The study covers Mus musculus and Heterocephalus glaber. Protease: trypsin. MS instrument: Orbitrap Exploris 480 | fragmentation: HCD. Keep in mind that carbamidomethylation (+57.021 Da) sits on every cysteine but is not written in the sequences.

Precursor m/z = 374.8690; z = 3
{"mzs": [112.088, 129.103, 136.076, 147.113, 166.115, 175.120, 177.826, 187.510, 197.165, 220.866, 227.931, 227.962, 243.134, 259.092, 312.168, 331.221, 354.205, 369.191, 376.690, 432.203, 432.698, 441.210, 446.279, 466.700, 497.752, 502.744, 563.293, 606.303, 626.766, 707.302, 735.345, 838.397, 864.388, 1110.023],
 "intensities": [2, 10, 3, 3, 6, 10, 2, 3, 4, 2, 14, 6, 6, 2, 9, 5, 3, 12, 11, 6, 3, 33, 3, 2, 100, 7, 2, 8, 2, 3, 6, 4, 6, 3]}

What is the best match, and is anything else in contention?
KLEEYERR
ID confidence: 0.99
Alternatives: n/a

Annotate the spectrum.
112.088 R-NH3 immonium; 136.076 Y immonium; 166.115 y2++; 175.120 y1; 243.134 LE internal; 259.092 EE internal; 312.168 y4++; 331.221 y2; 354.205 b3-NH3; 369.191 prec-NH3+++; 376.690 y5++; 432.203 y6-H2O++; 432.698 y6-NH3++; 441.210 y6++; 497.752 y7++; 606.303 y4-NH3; 735.345 y5-NH3; 864.388 y6-NH3

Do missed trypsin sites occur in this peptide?
Missed after K1 and R7; count 2.